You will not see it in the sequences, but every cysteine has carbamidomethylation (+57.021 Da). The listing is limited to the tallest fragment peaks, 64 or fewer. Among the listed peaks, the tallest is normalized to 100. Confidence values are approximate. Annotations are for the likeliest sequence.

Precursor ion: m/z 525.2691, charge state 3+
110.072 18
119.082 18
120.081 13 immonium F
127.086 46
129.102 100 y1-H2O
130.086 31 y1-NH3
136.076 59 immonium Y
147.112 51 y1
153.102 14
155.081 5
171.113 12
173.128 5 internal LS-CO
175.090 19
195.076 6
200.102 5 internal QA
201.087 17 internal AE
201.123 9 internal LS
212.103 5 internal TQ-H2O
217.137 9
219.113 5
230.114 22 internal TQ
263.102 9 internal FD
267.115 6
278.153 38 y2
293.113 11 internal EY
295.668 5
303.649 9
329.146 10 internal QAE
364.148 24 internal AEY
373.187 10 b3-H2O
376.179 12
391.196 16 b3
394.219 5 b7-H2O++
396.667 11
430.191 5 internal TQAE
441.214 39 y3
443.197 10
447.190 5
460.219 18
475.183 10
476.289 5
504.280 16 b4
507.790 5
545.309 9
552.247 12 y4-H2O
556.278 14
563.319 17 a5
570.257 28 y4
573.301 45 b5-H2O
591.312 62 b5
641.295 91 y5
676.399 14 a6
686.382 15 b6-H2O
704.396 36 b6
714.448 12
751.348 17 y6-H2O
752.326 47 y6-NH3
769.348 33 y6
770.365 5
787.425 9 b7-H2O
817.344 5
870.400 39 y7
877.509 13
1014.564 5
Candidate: KFDLSITQAEYMK
Chance of being right: 0.99
Formula: C71H112N16O22S
Monoisotopic mass: 1572.7858 Da
Bonds covered: 10 of 12
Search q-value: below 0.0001
Species: Streptococcus mutans

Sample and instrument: The sample analysed here came from Streptococcus mutans serotype C. Streptococcus mutans wild type and deletion mutants of sortase A and the 4'-phosphopantetheinyl transferase Sfp were compared. These runs are the proteomes of cytoplasmic membrane preparations from each strain. The design tests how the gene deletions change the membrane proteome. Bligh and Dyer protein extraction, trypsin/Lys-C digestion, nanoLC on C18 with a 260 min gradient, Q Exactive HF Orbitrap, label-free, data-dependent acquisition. Conditions of this sample: material: cytoplasmic membrane; medium: Terleckyj defined medium; genotype: sfp deletion. Proteins were cut into peptides with trypsin. The measurements were made on Q Exactive HF.